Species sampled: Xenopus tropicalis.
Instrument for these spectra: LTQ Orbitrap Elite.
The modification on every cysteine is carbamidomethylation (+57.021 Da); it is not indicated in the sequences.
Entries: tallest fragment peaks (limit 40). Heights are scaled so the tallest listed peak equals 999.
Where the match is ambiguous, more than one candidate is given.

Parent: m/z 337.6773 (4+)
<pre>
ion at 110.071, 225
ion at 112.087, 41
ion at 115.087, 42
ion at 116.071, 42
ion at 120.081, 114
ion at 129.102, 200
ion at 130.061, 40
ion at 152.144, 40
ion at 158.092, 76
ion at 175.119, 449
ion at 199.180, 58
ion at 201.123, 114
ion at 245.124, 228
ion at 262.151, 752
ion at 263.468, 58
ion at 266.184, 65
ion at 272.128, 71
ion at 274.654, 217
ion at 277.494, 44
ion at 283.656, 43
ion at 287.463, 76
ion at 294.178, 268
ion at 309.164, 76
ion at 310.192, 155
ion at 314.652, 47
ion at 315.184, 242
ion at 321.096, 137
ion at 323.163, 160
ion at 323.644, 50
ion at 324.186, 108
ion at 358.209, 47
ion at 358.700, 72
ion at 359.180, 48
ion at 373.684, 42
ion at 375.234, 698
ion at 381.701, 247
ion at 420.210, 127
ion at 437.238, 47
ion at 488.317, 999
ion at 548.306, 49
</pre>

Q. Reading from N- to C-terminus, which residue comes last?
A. Arginine, symbol R.

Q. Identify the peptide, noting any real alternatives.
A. HRGS[Phospho]KVDLLSR (0.99)

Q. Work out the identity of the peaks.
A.
110.071 → imm(H)
112.087 → imm(R-NH3)
158.092 → y_1-NH3
175.119 → y_1
201.123 → internal LS
245.124 → y_2-NH3
262.151 → y_2
274.654 → b_5-H3PO4^2+
287.463 → b_7^3+
323.644 → b_5^2+
324.186 → b_6-H3PO4^2+
358.209 → y_3-NH3
375.234 → y_3
381.701 → b_7-H3PO4^2+
420.210 → b_4-H3PO4
488.317 → y_4
548.306 → b_5-H3PO4

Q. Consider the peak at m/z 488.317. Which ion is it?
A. m/z 488.317 is assigned as y_4, that is, the last 4 residues (LLSR), charge 1+.

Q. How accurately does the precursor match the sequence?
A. Error in ppm: -1.4 (calculated m/z 337.6778).

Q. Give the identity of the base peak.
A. Ion y_4 is the peak at m/z 488.317: the last 4 residues (LLSR), charge 1+.

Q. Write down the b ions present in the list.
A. b5 and b7.